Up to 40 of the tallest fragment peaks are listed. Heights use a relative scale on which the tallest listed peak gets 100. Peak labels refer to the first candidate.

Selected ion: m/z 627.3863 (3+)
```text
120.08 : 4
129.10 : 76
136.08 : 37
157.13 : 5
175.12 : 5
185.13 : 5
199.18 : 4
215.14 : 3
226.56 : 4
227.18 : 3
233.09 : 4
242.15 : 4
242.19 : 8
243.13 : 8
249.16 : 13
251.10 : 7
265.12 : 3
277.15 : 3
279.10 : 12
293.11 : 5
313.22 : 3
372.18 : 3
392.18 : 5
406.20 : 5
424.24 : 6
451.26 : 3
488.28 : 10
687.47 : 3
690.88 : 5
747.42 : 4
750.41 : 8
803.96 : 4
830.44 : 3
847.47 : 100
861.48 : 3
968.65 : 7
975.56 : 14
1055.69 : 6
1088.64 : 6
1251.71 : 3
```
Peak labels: y6 687.47; y9 968.65; y10 1055.69; b2 185.13; b3 242.15; y1-H2O 129.10; a2 157.13
Top hit: IAGVIEEISPAIVSLIKK (90%)
Chemical formula: C87H154N20O25 | Calculated monoisotopic mass: 1879.1394 Da | Explained intensity: 26% | Protein match: Glycosyltransferase (Ferpe_1860, H9UEG7) | Protein positions: 116-133 | Protein's organism: Fervidobacterium pennivorans | Precursor neutral mass: 1879.137 Da | Residues the ladder does not order: I1-A2, V4-I8, P10-I12, V13-K18

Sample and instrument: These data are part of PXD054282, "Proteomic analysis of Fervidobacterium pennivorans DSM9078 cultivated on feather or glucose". The sample material stems from Fervidobacterium pennivorans DSM 9078. Sample conditions: strain: DSM 9078; genome: CP003260. Protease used: trypsin. Instrument used: Orbitrap Exploris 480.